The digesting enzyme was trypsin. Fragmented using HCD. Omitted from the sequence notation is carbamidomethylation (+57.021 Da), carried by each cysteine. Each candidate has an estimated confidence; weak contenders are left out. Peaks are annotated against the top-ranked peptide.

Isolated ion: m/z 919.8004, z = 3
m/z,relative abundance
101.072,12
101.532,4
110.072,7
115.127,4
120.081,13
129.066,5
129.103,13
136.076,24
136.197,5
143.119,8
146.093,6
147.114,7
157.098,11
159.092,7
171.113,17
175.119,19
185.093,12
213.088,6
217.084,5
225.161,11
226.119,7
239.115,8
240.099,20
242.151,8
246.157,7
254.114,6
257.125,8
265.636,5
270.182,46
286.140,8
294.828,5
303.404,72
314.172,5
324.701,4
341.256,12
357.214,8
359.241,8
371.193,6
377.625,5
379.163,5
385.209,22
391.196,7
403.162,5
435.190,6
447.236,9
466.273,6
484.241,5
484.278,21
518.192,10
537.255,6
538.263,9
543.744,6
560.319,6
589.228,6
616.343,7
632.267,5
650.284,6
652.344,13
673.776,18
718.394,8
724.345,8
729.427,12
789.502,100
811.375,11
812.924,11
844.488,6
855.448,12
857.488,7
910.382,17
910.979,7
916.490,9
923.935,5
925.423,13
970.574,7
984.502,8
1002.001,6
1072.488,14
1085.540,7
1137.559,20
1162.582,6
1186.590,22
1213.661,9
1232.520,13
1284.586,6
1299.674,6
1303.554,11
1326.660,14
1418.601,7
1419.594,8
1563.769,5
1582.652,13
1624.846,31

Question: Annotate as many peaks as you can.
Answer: 147.114 -> y1+; 447.236 -> y3+; 560.319 -> y4+; 718.394 -> y6+; 855.448 -> y7+; 984.502 -> y8+; 1085.540 -> y9+; 1186.590 -> y10+; 1299.674 -> y11+; 1624.846 -> y14+; 812.924 -> y14++; 1002.001 -> y17++; 1137.559 -> y20++; 171.113 -> b2+; 270.182 -> b3+; 484.278 -> b5+; 129.103 -> y1-H2O+; 484.241 -> y8-NH3++; 466.273 -> b5-H2O+; 143.119 -> a2+; 314.172 -> internal VVD; 371.193 -> internal GVVD; 379.163 -> internal YSQ; 435.190 -> internal PSSY; 650.284 -> internal PSSYSQ; 101.072 -> imm(Q); 110.072 -> imm(H); 136.076 -> imm(Y); 159.092 -> imm(W)

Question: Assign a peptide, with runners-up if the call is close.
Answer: LGVVDPSSYSQPDLITTEHSALNWK (very strong)
Another precursor seems to contribute: QQYDACFNSWFSER (2+), giving 175.119 -> y1+; 257.125 -> b2+; 391.196 -> y3+; 538.263 -> y4+; 724.345 -> y5+; 811.375 -> y6+; 925.423 -> y7+; 1072.488 -> y8+; 1232.520 -> y9+; 1303.554 -> y10+